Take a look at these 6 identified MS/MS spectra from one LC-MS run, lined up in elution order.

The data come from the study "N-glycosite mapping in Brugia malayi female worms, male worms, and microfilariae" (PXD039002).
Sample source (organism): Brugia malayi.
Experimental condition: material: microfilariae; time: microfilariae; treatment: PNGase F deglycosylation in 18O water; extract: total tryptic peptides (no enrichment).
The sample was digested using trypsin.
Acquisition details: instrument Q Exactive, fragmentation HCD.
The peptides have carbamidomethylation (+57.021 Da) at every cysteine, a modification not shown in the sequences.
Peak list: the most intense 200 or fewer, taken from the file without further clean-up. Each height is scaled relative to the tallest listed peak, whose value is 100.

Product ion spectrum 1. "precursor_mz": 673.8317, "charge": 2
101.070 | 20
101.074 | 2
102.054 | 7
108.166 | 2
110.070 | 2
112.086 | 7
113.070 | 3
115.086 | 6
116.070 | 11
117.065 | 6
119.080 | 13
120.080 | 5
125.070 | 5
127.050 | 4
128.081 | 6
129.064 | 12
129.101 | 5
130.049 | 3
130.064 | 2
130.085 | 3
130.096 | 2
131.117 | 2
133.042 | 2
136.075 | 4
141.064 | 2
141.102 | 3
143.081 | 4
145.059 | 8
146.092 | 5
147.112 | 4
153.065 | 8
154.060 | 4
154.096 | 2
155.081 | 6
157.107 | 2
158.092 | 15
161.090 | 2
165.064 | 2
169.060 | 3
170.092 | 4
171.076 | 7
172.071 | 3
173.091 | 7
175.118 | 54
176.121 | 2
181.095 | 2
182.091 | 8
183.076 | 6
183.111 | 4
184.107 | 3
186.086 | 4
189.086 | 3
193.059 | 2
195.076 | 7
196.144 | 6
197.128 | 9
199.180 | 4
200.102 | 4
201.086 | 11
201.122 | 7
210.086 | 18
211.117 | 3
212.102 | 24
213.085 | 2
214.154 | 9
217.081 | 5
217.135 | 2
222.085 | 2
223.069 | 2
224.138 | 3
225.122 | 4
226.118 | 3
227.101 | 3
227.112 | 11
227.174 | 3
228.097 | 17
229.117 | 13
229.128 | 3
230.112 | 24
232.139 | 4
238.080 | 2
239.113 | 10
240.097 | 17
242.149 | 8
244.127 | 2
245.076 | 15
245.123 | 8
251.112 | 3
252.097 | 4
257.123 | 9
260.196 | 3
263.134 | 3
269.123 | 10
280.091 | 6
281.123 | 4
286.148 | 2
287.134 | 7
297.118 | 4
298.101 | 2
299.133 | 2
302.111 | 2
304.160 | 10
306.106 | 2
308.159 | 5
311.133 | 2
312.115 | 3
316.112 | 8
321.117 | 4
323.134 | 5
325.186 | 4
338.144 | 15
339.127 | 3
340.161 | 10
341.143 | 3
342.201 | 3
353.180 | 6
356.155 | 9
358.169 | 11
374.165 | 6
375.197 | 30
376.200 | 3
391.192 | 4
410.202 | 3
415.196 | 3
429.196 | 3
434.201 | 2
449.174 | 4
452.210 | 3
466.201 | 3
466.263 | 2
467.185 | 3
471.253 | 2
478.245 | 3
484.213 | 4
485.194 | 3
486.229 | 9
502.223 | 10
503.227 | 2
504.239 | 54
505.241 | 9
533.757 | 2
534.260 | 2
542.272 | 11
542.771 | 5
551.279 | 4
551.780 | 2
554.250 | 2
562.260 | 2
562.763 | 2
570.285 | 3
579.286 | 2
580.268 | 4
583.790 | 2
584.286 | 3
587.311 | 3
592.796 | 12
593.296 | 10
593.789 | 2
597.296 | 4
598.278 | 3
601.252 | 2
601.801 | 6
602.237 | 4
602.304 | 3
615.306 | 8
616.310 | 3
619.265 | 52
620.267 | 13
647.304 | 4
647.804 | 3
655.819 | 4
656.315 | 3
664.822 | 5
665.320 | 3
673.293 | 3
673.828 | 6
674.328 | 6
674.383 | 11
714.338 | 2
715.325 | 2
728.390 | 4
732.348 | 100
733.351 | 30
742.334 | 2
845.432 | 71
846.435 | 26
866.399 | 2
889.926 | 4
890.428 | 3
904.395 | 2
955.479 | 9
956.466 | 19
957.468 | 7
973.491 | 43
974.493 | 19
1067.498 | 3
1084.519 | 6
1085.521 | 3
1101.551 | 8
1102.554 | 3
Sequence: GSTQQILDEAER
Chance of being right: 99%
Modified residues: none; Share of listed intensity explained: 68%; Cleavages seen: 10 of 11
Identified fragments: 101.07 imm Q; 102.05 imm E; 112.09 imm R-NH3; 117.07 a2; 127.05 b2-H2O; 145.06 b2; 157.11 y1-H2O; 158.09 y1-NH3; 161.09 internal ST-CO; 171.08 internal ST-H2O; 173.09 internal EA-CO; 175.12 y1; 176.12 y1 M+1; 183.08 internal EA-H2O; 189.09 internal ST; 199.18 internal IL-CO; 201.09 internal EA; 201.12 internal LD-CO; 212.10 internal TQ-H2O; 214.15 internal QI-CO; 217.08 internal DE-CO; 227.17 internal IL; 228.10 b3-H2O; 229.12 internal LD; 229.13 internal QQ-CO; 230.11 internal TQ; 242.15 internal QI; 245.08 internal DE; 257.12 internal QQ; 286.15 y2-H2O; 287.13 y2-NH3; 298.10 internal DEA-H2O; 304.16 y2; 316.11 internal DEA; 342.20 internal ILD; 356.16 b4-H2O; 358.17 y3-NH3; 374.17 b4; 375.20 y3; 376.20 y3 M+1; 429.20 internal LDEA; 471.25 internal TQQI; 478.25 y8-H2O(2+); 484.21 b5-H2O; 485.19 b5-NH3; 486.23 y4-H2O; 502.22 b5; 503.23 b5 M+1; 504.24 y4; 505.24 y4 M+1; 542.27 y9-H2O(2+); 542.77 y9-H2O(2+) M+1; 551.28 y9(2+); 551.78 y9(2+) M+1; 587.31 a6; 592.80 y10-H2O(2+); 593.30 y10-H2O(2+) M+1; 597.30 b6-H2O; 598.28 b6-NH3; 601.25 y5-H2O; 601.80 y10(2+); 602.24 y5-NH3; 602.30 y10(2+) M+1; 615.31 b6; 616.31 b6 M+1; 619.27 y5; 620.27 y5 M+1; 664.82 parent-H2O(2+); 665.32 parent-H2O(2+) M+1; 673.83 parent(2+); 674.33 parent(2+) M+1; 714.34 y6-H2O; 715.33 y6-NH3; 728.39 b7; 732.35 y6; 733.35 y6 M+1; 845.43 y7; 846.44 y7 M+1; 955.48 y8-H2O; 956.47 y8-NH3; 957.47 y8-NH3 M+1; 973.49 y8; 974.49 y8 M+1; 1084.52 y9-NH3; 1085.52 y9-NH3 M+1; 1101.55 y9; 1102.55 y9 M+1

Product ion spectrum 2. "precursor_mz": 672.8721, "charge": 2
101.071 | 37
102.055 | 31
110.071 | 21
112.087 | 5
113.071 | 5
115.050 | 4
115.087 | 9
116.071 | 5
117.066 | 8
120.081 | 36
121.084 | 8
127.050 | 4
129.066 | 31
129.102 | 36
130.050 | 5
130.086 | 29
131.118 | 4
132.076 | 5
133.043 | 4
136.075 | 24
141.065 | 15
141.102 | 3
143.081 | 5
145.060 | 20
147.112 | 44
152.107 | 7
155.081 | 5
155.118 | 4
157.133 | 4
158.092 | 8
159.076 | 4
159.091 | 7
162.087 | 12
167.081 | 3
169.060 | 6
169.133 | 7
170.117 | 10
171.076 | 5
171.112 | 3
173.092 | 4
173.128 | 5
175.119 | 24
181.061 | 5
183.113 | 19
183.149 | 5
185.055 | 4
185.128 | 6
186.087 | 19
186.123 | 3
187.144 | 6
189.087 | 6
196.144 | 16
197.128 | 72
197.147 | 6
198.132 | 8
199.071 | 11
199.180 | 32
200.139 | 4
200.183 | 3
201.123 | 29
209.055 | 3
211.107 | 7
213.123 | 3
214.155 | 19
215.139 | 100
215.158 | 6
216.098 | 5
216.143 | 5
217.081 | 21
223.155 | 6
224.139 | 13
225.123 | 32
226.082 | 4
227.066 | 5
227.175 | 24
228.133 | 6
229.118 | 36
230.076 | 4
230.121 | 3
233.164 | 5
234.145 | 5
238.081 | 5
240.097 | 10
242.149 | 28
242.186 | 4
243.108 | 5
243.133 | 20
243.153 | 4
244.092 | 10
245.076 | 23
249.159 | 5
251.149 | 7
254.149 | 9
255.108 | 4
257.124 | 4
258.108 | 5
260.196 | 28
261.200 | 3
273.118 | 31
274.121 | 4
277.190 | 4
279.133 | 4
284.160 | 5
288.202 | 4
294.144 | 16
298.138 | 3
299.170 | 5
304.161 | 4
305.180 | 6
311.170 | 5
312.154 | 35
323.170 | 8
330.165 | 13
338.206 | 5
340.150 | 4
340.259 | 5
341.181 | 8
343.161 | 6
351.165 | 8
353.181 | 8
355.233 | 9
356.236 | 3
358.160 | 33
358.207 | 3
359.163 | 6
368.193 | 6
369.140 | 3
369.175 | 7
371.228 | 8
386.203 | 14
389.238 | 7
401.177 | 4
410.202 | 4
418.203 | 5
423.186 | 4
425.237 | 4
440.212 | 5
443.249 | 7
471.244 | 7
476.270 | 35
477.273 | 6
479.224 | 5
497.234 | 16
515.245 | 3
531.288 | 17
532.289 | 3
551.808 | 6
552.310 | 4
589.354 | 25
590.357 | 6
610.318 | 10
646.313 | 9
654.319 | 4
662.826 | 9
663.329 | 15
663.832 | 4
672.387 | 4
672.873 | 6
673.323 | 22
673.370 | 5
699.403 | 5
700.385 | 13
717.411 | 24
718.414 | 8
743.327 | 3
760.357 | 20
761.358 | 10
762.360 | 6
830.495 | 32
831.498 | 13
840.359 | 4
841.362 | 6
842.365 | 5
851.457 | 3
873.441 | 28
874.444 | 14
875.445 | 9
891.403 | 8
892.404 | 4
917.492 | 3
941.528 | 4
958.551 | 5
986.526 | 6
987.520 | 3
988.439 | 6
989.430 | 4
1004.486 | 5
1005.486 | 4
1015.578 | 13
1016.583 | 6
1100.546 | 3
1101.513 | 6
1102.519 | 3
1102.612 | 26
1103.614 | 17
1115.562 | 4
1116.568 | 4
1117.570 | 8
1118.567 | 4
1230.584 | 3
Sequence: ELSGQLQLSEIK
Chance of being right: 99%
Modified residues: none; Share of listed intensity explained: 38%; Cleavages seen: 10 of 11
Identified fragments: 101.07 imm Q; 102.06 a1; 129.10 y1-H2O; 130.09 y1-NH3; 147.11 y1; 215.14 a2; 216.14 a2 M+1; 225.12 b2-H2O; 242.19 y2-H2O; 243.13 b2; 255.11 internal SGQ-H2O; 260.20 y2; 261.20 y2 M+1; 273.12 internal SGQ; 274.12 internal SGQ M+1; 299.17 internal GQL; 312.15 b3-H2O; 330.17 b3; 355.23 internal LQL; 356.24 internal LQL M+1; 369.18 b4-H2O; 371.23 y3-H2O; 386.20 internal LSGQ; 389.24 y3; 443.25 internal LSEI; 476.27 y4; 477.27 y4 M+1; 497.23 b5-H2O; 515.25 b5; 551.81 y10(2+); 552.31 y10(2+) M+1; 589.35 y5; 590.36 y5 M+1; 610.32 b6-H2O; 672.87 parent(2+); 673.37 parent(2+) M+1; 699.40 y6-H2O; 700.39 y6-NH3; 717.41 y6; 718.41 y6 M+1; 830.50 y7; 831.50 y7 M+1; 851.46 b8-H2O; 941.53 y8-NH3; 958.55 y8; 1015.58 y9; 1016.58 y9 M+1; 1102.61 y10; 1103.61 y10 M+1

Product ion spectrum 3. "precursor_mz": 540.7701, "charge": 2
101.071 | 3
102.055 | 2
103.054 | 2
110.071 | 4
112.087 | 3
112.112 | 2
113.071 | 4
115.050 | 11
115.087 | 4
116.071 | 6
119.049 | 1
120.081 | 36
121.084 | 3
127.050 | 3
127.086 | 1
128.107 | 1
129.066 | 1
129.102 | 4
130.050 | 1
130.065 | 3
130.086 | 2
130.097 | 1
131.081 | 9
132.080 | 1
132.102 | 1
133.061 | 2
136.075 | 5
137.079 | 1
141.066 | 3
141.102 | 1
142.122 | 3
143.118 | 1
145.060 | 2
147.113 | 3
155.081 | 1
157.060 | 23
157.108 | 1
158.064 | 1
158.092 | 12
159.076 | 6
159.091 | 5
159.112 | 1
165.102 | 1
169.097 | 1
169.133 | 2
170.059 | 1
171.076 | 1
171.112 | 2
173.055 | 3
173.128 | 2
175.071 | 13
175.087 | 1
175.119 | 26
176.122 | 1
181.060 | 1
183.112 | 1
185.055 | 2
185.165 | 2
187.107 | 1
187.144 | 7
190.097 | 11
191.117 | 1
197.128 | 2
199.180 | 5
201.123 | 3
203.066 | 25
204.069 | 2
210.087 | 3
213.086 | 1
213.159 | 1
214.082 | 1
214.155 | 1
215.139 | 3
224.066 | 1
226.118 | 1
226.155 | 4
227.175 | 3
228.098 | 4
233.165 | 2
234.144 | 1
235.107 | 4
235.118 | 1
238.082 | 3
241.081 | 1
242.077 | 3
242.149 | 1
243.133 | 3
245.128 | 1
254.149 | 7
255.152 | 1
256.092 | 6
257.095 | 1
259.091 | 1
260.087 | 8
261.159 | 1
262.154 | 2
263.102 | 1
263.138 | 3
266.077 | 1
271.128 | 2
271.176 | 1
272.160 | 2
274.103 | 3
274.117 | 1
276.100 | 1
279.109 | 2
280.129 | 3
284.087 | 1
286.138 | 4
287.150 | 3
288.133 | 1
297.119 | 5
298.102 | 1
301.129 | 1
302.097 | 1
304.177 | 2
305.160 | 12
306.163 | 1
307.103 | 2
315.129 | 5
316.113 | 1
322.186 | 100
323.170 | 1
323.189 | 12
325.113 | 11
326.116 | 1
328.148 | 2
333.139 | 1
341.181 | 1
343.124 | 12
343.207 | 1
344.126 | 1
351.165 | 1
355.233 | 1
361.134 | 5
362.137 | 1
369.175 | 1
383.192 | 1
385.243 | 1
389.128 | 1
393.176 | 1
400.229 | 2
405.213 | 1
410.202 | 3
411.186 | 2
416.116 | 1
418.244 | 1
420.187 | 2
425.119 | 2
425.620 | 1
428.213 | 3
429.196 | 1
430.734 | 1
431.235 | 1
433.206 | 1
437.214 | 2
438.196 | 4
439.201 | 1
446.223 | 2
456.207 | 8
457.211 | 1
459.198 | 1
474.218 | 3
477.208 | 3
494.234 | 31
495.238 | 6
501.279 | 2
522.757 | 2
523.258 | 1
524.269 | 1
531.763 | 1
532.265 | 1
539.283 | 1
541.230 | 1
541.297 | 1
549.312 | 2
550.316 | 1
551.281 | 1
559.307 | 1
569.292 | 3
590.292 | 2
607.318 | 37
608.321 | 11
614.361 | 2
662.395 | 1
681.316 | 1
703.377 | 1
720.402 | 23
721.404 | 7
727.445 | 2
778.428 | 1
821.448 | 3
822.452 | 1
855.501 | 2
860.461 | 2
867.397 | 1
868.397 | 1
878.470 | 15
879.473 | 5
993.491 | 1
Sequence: SDGTLLGDFR
Chance of being right: 99%
Modified residues: none; Share of listed intensity explained: 66%; Cleavages seen: 9 of 9
Identified fragments: 112.09 imm R-NH3; 120.08 imm F; 121.08 imm F M+1; 131.08 internal GT-CO; 141.07 internal GT-H2O; 143.12 internal LG-CO; 145.06 internal DG-CO; 157.11 y1-H2O; 158.09 y1-NH3; 159.08 internal GT; 171.11 internal LG; 173.06 internal DG; 175.07 a2; 175.12 y1; 176.12 y1 M+1; 185.06 b2-H2O; 187.14 internal TL-CO; 197.13 internal TL-H2O; 199.18 internal LL-CO; 203.07 b2; 204.07 b2 M+1; 215.14 internal TL; 227.18 internal LL; 235.11 internal DF-CO; 242.08 b3-H2O; 254.15 internal GTL-H2O; 255.15 internal GTL-H2O M+1; 256.09 internal DGT-H2O; 257.10 internal DGT-H2O M+1; 260.09 b3; 263.10 internal DF; 272.16 internal GTL; 274.10 internal DGT; 286.14 internal LGD; 304.18 y2-H2O; 305.16 y2-NH3; 306.16 y2-NH3 M+1; 322.19 y2; 323.19 y2 M+1; 333.14 a4; 343.12 b4-H2O; 344.13 b4-H2O M+1; 361.13 b4; 362.14 b4 M+1; 385.24 internal GTLL; 420.19 y3-NH3; 430.73 y8-H2O(2+); 431.24 y8-H2O(2+) M+1; 433.21 internal LGDF; 437.21 y3; 446.22 a5; 456.21 b5-H2O; 457.21 b5-H2O M+1; 474.22 b5; 477.21 y4-NH3; 494.23 y4; 495.24 y4 M+1; 531.76 parent-H2O(2+); 532.27 parent-H2O(2+) M+1; 569.29 b6-H2O; 590.29 y5-NH3; 607.32 y5; 608.32 y5 M+1; 703.38 y6-NH3; 720.40 y6; 721.40 y6 M+1; 821.45 y7; 822.45 y7 M+1; 860.46 y8-H2O; 878.47 y8; 879.47 y8 M+1; 993.49 y9

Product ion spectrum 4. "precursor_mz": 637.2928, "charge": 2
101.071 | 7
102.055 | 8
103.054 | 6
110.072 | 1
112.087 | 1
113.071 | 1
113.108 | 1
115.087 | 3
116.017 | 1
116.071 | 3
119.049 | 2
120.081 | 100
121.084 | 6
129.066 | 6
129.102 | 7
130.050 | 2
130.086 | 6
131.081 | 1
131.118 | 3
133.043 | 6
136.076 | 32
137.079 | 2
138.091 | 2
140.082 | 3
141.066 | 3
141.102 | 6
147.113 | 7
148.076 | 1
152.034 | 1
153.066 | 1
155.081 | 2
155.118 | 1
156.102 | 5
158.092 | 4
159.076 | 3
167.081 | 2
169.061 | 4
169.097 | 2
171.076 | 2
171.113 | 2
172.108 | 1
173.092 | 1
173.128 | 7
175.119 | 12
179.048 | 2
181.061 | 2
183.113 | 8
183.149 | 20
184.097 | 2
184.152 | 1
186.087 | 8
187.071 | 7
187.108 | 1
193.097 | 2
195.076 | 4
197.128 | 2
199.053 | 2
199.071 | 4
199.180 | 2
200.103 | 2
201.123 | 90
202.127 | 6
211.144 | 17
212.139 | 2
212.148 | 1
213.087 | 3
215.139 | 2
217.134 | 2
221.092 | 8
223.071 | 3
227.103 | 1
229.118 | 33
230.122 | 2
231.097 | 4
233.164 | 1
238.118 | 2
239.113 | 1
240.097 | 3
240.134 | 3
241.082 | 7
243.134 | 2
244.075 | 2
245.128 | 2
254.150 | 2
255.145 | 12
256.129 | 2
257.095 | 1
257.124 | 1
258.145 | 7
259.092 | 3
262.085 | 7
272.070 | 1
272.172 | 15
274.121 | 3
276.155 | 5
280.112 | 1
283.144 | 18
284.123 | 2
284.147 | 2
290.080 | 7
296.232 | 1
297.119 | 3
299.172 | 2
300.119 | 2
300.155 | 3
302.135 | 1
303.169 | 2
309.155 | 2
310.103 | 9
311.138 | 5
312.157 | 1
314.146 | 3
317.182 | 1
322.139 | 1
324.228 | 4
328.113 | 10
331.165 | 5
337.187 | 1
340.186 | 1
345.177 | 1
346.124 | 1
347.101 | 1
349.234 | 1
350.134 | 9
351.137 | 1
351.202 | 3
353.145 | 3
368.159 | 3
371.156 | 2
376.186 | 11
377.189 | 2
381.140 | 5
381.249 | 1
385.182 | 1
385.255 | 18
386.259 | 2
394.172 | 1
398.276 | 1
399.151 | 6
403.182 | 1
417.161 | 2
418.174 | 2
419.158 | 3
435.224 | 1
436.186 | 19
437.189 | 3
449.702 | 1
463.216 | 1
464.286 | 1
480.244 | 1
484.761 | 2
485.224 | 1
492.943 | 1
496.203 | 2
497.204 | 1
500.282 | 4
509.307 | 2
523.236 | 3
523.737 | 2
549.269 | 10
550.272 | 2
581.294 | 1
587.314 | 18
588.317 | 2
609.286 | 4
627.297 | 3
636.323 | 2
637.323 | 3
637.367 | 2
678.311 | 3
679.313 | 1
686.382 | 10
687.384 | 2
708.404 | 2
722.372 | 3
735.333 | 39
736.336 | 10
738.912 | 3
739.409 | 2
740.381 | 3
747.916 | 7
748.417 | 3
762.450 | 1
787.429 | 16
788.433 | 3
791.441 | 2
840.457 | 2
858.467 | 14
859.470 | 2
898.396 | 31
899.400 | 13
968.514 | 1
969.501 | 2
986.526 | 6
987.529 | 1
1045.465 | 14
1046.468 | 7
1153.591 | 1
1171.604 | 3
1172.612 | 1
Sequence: DLFYGEICEK
Chance of being right: 99%
Modified residues: only the fixed ones; Share of listed intensity explained: 55%; Cleavages seen: 8 of 9
Identified fragments: 102.06 imm E; 120.08 imm F; 121.08 imm F M+1; 129.10 y1-H2O; 130.09 y1-NH3; 133.04 imm C(cam); 136.08 imm Y; 137.08 imm Y M+1; 147.11 y1; 159.08 internal GE-CO; 169.06 internal GE-H2O; 187.07 internal GE; 193.10 internal YG-CO; 201.12 a2; 202.13 a2 M+1; 215.14 internal EI-CO; 221.09 internal YG; 229.12 b2; 230.12 b2 M+1; 243.13 internal EI; 258.15 y2-H2O; 262.09 internal CE-CO; 272.07 internal CE-H2O; 274.12 internal IC; 276.16 y2; 283.14 internal FY-CO; 284.15 internal FY-CO M+1; 290.08 internal CE; 300.16 internal GEI; 311.14 internal FY; 350.13 internal YGE; 351.14 internal YGE M+1; 368.16 internal FYG; 376.19 b3; 377.19 b3 M+1; 418.17 y3-H2O; 419.16 y3-NH3; 436.19 y3; 437.19 y3 M+1; 449.70 y7(2+); 463.22 internal YGEI; 497.20 internal FYGE; 523.24 y8(2+); 523.74 y8(2+) M+1; 549.27 y4; 550.27 y4 M+1; 678.31 y5; 679.31 y5 M+1; 735.33 y6; 736.34 y6 M+1; 898.40 y7; 899.40 y7 M+1; 1045.47 y8; 1046.47 y8 M+1

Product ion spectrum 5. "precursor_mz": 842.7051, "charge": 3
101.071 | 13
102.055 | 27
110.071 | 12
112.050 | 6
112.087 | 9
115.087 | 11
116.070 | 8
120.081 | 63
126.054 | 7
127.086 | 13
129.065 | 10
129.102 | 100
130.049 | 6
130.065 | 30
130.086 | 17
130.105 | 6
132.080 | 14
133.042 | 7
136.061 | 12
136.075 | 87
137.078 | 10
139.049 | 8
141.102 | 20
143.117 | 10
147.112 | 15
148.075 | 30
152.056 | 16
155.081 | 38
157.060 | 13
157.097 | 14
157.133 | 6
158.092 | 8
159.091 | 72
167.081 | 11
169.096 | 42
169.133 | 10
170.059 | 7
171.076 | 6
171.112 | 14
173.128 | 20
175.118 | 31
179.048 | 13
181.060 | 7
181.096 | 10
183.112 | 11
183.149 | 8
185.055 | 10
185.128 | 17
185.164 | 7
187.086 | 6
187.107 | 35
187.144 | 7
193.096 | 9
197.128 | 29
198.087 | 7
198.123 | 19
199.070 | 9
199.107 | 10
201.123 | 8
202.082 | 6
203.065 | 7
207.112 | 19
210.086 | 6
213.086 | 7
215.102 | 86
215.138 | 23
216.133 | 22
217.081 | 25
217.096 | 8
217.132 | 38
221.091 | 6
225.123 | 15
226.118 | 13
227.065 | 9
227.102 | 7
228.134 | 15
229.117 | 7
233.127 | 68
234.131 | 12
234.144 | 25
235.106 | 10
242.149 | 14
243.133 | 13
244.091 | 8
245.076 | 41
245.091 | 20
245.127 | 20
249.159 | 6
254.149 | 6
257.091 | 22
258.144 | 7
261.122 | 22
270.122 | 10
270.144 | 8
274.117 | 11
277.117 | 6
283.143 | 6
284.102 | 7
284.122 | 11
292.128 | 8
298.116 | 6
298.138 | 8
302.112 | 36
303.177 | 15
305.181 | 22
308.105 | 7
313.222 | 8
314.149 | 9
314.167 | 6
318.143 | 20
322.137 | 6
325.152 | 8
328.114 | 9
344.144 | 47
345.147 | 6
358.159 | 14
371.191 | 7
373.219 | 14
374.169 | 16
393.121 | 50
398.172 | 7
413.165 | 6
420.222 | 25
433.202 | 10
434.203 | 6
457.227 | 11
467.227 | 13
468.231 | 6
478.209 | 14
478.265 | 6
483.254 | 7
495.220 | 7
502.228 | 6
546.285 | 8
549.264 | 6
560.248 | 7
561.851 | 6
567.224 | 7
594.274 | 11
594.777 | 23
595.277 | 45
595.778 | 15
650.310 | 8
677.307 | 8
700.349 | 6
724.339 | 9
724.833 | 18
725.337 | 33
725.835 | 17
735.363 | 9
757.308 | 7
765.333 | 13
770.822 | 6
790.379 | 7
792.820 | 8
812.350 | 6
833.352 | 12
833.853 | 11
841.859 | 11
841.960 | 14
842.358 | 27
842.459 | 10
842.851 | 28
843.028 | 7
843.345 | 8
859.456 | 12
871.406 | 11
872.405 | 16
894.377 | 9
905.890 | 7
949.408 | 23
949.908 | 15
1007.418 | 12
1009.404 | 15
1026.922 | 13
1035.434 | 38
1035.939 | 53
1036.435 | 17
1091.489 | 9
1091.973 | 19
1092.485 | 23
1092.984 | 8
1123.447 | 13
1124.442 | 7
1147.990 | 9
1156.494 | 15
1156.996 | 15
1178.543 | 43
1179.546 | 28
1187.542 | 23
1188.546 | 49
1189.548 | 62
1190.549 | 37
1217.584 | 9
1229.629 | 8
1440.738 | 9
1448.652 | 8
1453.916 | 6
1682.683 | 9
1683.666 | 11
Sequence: VDELGDSKPFEWNDEDTEWSK
Chance of being right: 99%
Modified residues: none; Share of listed intensity explained: 28%; Cleavages seen: 15 of 20
Identified fragments: 102.06 imm E; 120.08 imm F; 129.10 y1-H2O; 130.09 y1-NH3; 147.11 y1; 159.09 imm W; 187.11 a2; 215.10 b2; 216.13 y2-H2O; 234.14 y2; 344.14 b3; 345.15 b3 M+1; 358.16 internal DEL; 373.22 internal KPF; 374.17 y6-H2O(2+); 420.22 y3; 457.23 b4; 549.26 y4; 560.25 internal PFEW; 650.31 y5; 765.33 y6; 894.38 y7; 905.89 y14(2+); 949.41 y15(2+); 949.91 y15(2+) M+1; 1009.40 y8; 1026.92 y17-NH3(2+); 1035.43 y17(2+); 1035.94 y17(2+) M+1; 1036.44 y17(2+) M+2; 1091.97 y18(2+); 1123.45 y9; 1124.44 y9 M+1; 1147.99 y19-NH3(2+); 1156.49 y19(2+); 1157.00 y19(2+) M+1; 1682.68 y13

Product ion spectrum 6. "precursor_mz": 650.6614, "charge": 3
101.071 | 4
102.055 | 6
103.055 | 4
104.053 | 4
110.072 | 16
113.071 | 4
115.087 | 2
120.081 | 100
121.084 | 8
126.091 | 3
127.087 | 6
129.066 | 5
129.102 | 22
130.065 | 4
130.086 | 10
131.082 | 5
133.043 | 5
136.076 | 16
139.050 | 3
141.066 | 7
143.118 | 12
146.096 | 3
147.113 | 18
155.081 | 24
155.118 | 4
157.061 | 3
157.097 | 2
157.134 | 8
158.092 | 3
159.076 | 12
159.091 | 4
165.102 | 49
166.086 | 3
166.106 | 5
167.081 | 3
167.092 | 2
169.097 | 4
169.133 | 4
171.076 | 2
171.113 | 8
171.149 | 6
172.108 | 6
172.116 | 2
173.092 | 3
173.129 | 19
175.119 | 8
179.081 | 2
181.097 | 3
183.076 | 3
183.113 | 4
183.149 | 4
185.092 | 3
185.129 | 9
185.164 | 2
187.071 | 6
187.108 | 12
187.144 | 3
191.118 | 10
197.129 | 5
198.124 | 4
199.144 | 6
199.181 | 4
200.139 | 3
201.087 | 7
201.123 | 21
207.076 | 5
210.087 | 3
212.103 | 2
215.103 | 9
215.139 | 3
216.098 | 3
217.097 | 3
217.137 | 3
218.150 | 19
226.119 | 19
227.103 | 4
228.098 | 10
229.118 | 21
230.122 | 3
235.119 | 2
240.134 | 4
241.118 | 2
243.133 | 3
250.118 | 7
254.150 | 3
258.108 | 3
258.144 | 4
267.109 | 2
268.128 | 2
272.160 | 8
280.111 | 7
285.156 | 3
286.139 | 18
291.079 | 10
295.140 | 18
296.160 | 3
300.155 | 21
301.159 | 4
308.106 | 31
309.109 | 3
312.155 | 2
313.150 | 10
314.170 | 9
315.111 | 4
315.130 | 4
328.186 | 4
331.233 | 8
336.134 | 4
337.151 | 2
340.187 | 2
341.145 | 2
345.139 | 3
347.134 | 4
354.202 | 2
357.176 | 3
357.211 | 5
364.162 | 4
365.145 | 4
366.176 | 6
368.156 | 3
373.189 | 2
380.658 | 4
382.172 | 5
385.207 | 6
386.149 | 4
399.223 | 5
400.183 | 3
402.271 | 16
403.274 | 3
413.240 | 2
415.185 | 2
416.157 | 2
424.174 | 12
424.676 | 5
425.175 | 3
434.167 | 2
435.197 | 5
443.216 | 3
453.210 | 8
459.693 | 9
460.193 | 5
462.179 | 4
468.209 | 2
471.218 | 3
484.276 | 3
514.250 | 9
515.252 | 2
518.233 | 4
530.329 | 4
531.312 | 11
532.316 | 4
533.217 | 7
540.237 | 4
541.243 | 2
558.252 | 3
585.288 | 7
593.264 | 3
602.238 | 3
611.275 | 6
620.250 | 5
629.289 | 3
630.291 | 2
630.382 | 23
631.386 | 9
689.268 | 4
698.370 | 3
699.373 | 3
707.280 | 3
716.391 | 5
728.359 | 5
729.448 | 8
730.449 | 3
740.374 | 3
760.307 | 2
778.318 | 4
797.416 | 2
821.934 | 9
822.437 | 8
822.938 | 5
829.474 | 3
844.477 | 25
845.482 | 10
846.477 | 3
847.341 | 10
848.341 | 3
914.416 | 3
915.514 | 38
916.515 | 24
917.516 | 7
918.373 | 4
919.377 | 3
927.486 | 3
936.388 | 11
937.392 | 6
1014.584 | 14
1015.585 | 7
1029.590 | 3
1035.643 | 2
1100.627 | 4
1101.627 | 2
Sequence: FCPGASSASAVADVVEALAK
Chance of being right: 99%
Modified residues: only the fixed ones; Share of listed intensity explained: 49%; Cleavages seen: 16 of 19
Identified fragments: 102.06 imm E; 120.08 imm F; 121.08 imm F M+1; 129.10 y1-H2O; 130.09 y1-NH3; 133.04 imm C(cam); 147.11 y1; 200.14 y2-H2O; 201.12 y2-NH3; 216.10 internal GAS; 218.15 y2; 226.12 internal PGA; 240.13 internal SAV-H2O; 258.14 internal SAV; 280.11 a2; 286.14 internal VAD; 300.16 internal VEA; 301.16 internal VEA M+1; 308.11 b2; 309.11 b2 M+1; 313.15 internal PGAS; 314.17 internal DVV; 315.11 internal CPG; 328.19 internal VVE; 331.23 y3; 357.18 internal AVAD; 385.21 internal VADV; 386.15 internal CPGA; 399.22 internal VVEA; 400.18 internal PGASS; 402.27 y4; 403.27 y4 M+1; 413.24 internal VEAL; 443.22 internal DVVE; 462.18 b4; 471.22 internal PGASSA; 531.31 y5; 532.32 y5 M+1; 533.22 b5; 602.24 b6-H2O; 620.25 b6; 630.38 y6; 631.39 y6 M+1; 689.27 b7-H2O; 707.28 b7; 729.45 y7; 730.45 y7 M+1; 760.31 b8-H2O; 778.32 b8; 821.93 y18(2+); 822.44 y18(2+) M+1; 822.94 y18(2+) M+2; 844.48 y8; 845.48 y8 M+1; 847.34 b9-H2O; 848.34 b9-H2O M+1; 915.51 y9; 916.52 y9 M+1; 917.52 y9 M+2; 918.37 b10-H2O; 919.38 b10-H2O M+1; 936.39 b10; 937.39 b10 M+1; 1014.58 y10; 1015.59 y10 M+1